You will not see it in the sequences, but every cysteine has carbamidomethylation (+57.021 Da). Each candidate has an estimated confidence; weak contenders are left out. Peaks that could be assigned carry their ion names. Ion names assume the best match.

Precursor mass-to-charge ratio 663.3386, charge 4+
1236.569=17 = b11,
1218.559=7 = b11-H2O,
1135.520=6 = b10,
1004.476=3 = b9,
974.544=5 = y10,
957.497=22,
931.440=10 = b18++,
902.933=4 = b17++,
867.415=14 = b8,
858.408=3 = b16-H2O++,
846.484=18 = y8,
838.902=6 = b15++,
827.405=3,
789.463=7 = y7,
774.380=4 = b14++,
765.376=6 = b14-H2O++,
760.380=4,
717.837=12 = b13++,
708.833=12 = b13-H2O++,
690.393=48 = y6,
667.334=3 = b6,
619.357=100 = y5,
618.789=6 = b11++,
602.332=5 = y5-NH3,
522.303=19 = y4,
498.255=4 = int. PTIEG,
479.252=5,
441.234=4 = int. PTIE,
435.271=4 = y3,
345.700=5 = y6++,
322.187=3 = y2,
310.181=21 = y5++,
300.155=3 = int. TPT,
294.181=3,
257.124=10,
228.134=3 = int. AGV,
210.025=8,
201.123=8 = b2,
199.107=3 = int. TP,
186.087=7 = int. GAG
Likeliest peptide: TVTDLHAEHMTPTIEGAGVAPSLFR - confident, 99%
Theoretical neutral mass: 2649.3221 Da
Explained intensity: 87%
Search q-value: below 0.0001
Protein match: Uncharacterized protein (LtaPh_2316300, A0A640KGG8)
Protein positions: 494-518
Taxon: Leishmania tarentolae

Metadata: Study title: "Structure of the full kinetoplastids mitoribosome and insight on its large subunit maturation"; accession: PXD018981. The study's record names Leishmania tarentolae and Trypanosoma cruzi cruzi. Digest: trypsin. Note that the data were acquired on Q Exactive with HCD fragmentation.